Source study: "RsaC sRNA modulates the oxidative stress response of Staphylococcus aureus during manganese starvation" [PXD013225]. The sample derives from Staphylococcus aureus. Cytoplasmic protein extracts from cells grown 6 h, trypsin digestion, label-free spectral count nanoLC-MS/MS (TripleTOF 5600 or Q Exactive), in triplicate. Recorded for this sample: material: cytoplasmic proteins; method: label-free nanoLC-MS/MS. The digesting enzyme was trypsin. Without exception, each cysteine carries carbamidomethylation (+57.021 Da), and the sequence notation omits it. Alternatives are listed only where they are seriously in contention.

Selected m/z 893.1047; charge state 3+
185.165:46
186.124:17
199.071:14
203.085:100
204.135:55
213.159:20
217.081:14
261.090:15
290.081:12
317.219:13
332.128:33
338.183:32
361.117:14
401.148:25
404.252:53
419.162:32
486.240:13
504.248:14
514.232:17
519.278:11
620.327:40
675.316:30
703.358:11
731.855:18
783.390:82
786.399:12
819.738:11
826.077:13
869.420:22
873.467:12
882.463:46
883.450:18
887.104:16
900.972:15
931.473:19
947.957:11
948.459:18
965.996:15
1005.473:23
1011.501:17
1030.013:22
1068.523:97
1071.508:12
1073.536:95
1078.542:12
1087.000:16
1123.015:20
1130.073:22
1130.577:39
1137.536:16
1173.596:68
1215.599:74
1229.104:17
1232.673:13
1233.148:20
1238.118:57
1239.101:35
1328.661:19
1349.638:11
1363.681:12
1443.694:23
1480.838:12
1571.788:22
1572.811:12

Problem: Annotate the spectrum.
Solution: 204.135 is y2; 317.219 is y3; 404.252 is y4; 519.278 is y5; 620.327 is y6; 783.390 is y7; 882.463 is y8; 1011.501 is y9; 1068.523 is y10; 1215.599 is y11; 1328.661 is y12; 1443.694 is y13; 1571.788 is y14; 786.399 is y14^2+; 900.972 is y16^2+; 1030.013 is y18^2+; 1073.536 is y19^2+; 1130.073 is y20^2+; 1173.596 is y21^2+; 1238.118 is y22^2+; 869.420 is y23^3+; 203.085 is b2; 332.128 is b3; 419.162 is b4; 1349.638 is b12; 675.316 is b12^2+; 731.855 is b13^2+; 947.957 is b17^2+; 1137.536 is b20^2+; 186.124 is y2-H2O; 1229.104 is y22-H2O^2+; 401.148 is b4-H2O; 514.232 is b5-H2O; 1071.508 is b19-NH3^2+; 887.104 is p-H2O^3+; 199.071 is ES-H2O internal; 217.081 is ES internal; 261.090 is ME internal; 948.459 is b17^2+ isotope; 1130.577 is y20^2+ isotope

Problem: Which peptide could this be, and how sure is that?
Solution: {"AMESLSEETKKDIFGEVYTDSIGK": "99%"}